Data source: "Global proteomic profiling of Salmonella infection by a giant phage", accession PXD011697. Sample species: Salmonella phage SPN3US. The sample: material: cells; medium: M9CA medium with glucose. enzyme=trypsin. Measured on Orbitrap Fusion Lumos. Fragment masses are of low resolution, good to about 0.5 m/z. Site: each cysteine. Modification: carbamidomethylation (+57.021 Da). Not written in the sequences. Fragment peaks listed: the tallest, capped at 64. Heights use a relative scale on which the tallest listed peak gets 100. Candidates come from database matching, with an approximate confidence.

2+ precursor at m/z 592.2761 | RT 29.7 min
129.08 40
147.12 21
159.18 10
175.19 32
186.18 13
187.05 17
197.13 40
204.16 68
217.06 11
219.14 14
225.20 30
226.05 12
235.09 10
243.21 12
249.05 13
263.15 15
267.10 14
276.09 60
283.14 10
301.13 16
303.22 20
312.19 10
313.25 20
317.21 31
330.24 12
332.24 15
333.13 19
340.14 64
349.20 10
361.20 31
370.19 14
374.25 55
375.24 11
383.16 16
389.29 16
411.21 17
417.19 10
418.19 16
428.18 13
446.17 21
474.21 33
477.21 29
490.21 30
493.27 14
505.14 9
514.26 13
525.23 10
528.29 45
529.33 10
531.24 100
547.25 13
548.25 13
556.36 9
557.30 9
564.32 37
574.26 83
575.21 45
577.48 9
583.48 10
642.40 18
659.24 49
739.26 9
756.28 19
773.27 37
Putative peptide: (-17.03)-QIDANQGGNQR
Estimated probability: 99%
Elemental formula: C46H74N18O19
Precursor error: -0.1 ppm
Bonds covered: 9 of 10
Residues the ladder does not order: Q1-I2
What each peak is: y1 at 175.19, a2 at 197.13, b2 at 225.20, y2 at 303.22, a3 at 312.19, y6^2 at 330.24, b3 at 340.14, a4 at 383.16, b4 at 411.21, y3 at 417.19, y4 at 474.21, b5 at 525.23, y5 at 531.24, prec-H2O^2 at 583.48, y6 at 659.24, y7 at 773.27